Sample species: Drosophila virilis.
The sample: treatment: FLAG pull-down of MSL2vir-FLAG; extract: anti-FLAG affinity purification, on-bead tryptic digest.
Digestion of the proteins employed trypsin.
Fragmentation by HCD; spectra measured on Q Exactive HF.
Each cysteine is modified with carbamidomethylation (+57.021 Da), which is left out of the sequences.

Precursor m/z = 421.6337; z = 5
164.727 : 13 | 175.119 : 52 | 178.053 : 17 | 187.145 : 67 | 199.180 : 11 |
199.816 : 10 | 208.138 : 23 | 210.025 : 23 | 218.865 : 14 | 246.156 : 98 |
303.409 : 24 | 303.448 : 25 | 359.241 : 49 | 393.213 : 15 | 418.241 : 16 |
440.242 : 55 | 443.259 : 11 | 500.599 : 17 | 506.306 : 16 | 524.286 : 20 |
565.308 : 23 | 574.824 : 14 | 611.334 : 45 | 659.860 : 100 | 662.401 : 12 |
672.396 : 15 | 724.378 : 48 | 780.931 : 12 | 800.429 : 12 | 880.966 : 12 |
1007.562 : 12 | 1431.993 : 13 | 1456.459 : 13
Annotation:
175.119,y1+
246.156,y2+
359.241,y3+
506.306,y4+
662.401,y6+
611.334,y10++
659.860,y11++
440.242,y11+++
724.378,y12++
780.931,y13++
880.966,y15++
443.259,b5+
500.599,b14+++
Proposed peptides:
#1 GGKTVTIEPHRHEGVFIAR [confident, 99%]
Elemental formula: C93H150N30O26
Calculated mass: 2103.1338 Da
Error: -0.8 ppm
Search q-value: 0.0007
Source protein: rRNA 2'-O-methyltransferase fibrillarin (Dvir\GJ21690, B4LL69)
Taxon: Drosophila virilis
Residues the ladder does not order: G1-T4, H10-E13